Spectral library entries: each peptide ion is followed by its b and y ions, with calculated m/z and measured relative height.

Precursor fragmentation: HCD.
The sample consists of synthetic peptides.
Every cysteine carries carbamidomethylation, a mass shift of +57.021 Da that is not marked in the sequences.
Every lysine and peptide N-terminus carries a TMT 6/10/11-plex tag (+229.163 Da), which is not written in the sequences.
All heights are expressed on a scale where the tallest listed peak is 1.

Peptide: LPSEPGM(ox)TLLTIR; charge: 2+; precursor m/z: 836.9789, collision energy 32
175.119 (0.100) "y1"
288.203 (0.020) "y2"
343.254 (1.000) "b1"
389.251 (0.020) "y3"
440.307 (0.020) "b2"
502.335 (0.010) "y4"
509.292 (0.020) "y9 2+"
527.339 (0.030) "b3"
615.419 (0.060) "y5"
656.382 (0.220) "b4"
665.855 (0.040) "y12 2+"
716.466 (0.030) "y6"
810.456 (0.010) "b6"
1017.576 (0.110) "y9"
1058.539 (0.010) "b8"
1146.619 (0.010) "y10"
1171.623 (0.010) "b9"
1233.651 (0.010) "y11"
1330.703 (0.280) "y12"

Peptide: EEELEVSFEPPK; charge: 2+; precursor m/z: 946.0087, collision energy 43
359.213 (0.390) "b1"
376.276 (1.000) "y1"
473.328 (0.680) "y2"
488.255 (0.400) "b2"
570.381 (0.850) "y3"
617.298 (0.790) "b3"
699.424 (0.030) "y4"
702.385 (0.130) "y10 2+"
730.382 (0.390) "b4"
846.492 (0.010) "y5"
859.425 (0.730) "b5"
933.524 (0.030) "y6"
958.493 (0.200) "b6"
1045.525 (0.160) "b7"
1192.594 (0.030) "b8"
1321.636 (0.040) "b9"

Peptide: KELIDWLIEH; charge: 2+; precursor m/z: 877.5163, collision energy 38
156.077 (0.560) "y1"
285.119 (0.160) "y2"
398.203 (0.070) "y3"
511.287 (0.020) "y4"
529.337 (1.000) "b5 2+"
587.428 (0.070) "b1"
622.376 (0.500) "b6 2+"
678.918 (0.390) "b7 2+"
697.367 (0.020) "y5"
716.471 (0.090) "b2"
735.460 (0.070) "b8 2+"
799.982 (0.060) "b9 2+"
829.555 (0.090) "b3"
942.639 (0.070) "b4"
1057.666 (0.390) "b5"
1243.745 (0.110) "b6"
1356.829 (0.120) "b7"
1469.913 (0.040) "b8"
1598.956 (0.020) "b9"

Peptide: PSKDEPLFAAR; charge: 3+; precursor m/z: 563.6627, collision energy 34
175.119 (0.650) "y1"
386.260 (0.100) "b3 2+"
443.774 (1.000) "b4 2+"
464.262 (0.050) "y4"
508.295 (0.750) "b5 2+"
556.821 (0.200) "b6 2+"
613.363 (0.650) "b7 2+"
674.398 (0.500) "y6"
681.883 (0.250) "y10 2+"
686.897 (0.550) "b8 2+"
722.416 (0.400) "b9 2+"
757.935 (0.350) "b10 2+"
803.441 (0.350) "y7"

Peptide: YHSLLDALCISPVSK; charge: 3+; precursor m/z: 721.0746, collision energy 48
265.650 (0.330) "b2 2+"
309.166 (0.750) "b3 2+"
330.218 (0.020) "y4 2+"
365.708 (0.340) "b4 2+"
376.276 (0.360) "y1"
393.234 (0.330) "b1"
422.250 (0.110) "b5 2+"
463.308 (0.700) "y2"
479.763 (1.000) "b6 2+"
515.282 (0.100) "b7 2+"
530.292 (0.360) "b2"
562.376 (0.180) "y3"
617.324 (0.410) "b3"
659.429 (0.320) "y4"
730.409 (0.160) "b4"
746.461 (0.120) "y5"
843.493 (0.050) "b5"
859.545 (0.020) "y6"
958.520 (0.180) "b6"
1019.576 (0.010) "y7"
1029.557 (0.060) "b7"
1142.641 (0.010) "b8"

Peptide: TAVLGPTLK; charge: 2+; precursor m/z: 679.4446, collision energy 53
331.218 (0.840) "b1"
376.276 (0.260) "y1"
402.255 (1.000) "b2"
489.360 (0.090) "y2"
501.323 (0.320) "b3"
590.407 (0.020) "y3"
614.407 (0.050) "b4"
671.429 (0.040) "b5"
687.460 (0.030) "y4"
744.482 (0.030) "y5"

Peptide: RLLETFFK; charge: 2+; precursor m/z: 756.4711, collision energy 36
371.245 (0.020) "b4 2+"
376.276 (1.000) "y1"
386.271 (0.940) "b1"
421.768 (0.020) "b5 2+"
495.303 (0.020) "b6 2+"
499.355 (0.130) "b2"
523.344 (0.520) "y2"
568.837 (0.040) "b7 2+"
612.439 (0.160) "b3"
670.413 (0.530) "y3"
741.482 (0.770) "b4"
771.460 (0.900) "y4"
842.530 (0.100) "b5"
900.503 (0.370) "y5"
989.598 (0.200) "b6"
1013.587 (0.440) "y6"
1126.671 (0.910) "y7"
1136.667 (0.380) "b7"

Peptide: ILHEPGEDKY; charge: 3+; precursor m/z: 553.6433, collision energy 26
297.202 (0.170) "b3 2+"
343.254 (0.020) "b1"
361.724 (0.300) "b4 2+"
410.250 (0.050) "b5 2+"
438.761 (0.030) "b6 2+"
456.338 (0.100) "b2"
469.245 (1.000) "y6 2+"
503.282 (0.050) "b7 2+"
533.766 (0.030) "y7 2+"
539.339 (0.090) "y2"
560.795 (0.050) "b8 2+"
593.397 (0.180) "b3"
654.366 (0.090) "y3"
722.440 (0.450) "b4"
783.409 (0.040) "y4"
840.430 (0.090) "y5"
937.483 (0.260) "y6"